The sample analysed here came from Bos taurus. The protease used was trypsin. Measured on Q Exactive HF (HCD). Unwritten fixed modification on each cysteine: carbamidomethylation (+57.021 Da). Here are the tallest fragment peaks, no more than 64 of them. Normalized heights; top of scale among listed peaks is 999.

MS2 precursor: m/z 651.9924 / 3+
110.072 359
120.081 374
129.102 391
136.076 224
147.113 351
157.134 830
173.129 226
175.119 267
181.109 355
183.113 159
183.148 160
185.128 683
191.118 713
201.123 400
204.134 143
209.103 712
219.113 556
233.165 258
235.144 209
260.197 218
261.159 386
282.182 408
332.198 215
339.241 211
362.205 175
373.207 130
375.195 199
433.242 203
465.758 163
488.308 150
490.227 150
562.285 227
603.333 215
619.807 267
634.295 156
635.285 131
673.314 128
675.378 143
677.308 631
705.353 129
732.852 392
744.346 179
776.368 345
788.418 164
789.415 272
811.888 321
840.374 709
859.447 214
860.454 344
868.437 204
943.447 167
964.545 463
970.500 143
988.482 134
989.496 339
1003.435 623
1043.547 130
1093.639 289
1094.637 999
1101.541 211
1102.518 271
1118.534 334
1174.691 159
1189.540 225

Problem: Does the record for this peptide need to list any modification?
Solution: Yes, modified as follows: deamidation on N14.

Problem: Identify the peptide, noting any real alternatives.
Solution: AFLASPEHMNRPIN[Deamidated]GNGK
How sure: strong
Close rivals: AFLASPEHMNRPINGN[Deamidated]GK (very weak)
The site of the modification is ambiguous.

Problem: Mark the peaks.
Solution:
191.118 a2
219.113 b2
732.852 y13^2
129.102 y1-H2O
120.081 F immonium
110.072 H immonium
147.113 y1
776.368 y14^2
811.888 y15^2
619.807 y11^2
332.198 b3
1101.541 y10
868.437 y16^2
375.195 y4
490.227 y5
970.500 y9
204.134 y2

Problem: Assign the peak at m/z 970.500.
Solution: That peak, m/z 970.500, is y9: the last 9 residues (NRPINGNGK), charge 1+.